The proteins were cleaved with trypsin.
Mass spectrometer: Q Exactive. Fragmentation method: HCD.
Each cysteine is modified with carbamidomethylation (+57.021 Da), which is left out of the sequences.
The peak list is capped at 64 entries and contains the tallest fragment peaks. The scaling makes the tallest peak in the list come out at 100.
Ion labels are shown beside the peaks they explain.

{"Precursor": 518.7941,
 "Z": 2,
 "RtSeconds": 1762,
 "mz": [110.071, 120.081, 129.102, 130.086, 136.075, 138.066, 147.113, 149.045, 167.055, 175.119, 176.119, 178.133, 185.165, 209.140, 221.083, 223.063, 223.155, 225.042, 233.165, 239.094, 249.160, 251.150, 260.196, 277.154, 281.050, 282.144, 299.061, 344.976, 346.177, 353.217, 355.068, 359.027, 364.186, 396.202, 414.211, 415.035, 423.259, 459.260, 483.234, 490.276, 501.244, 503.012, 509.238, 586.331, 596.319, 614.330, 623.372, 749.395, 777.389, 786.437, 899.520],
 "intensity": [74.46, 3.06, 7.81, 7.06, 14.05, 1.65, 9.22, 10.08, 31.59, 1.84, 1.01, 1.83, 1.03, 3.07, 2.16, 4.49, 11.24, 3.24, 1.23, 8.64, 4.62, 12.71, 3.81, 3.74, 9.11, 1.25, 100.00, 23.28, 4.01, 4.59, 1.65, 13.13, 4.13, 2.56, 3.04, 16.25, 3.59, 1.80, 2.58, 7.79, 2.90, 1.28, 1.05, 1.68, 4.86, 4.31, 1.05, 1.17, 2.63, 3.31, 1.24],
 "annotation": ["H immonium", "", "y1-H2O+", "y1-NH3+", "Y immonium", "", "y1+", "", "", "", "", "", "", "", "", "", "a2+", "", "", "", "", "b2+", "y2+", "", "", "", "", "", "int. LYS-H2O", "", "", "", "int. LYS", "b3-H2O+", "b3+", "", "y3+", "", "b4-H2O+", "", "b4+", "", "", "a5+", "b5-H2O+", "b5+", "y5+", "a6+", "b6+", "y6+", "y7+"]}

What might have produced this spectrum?
1. HLYSIYLK: high, 99%

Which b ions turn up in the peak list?
b2, b3, b4, b5 and b6.

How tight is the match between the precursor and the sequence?
Calculation gives m/z 518.7949, hence an error of -1.6 ppm.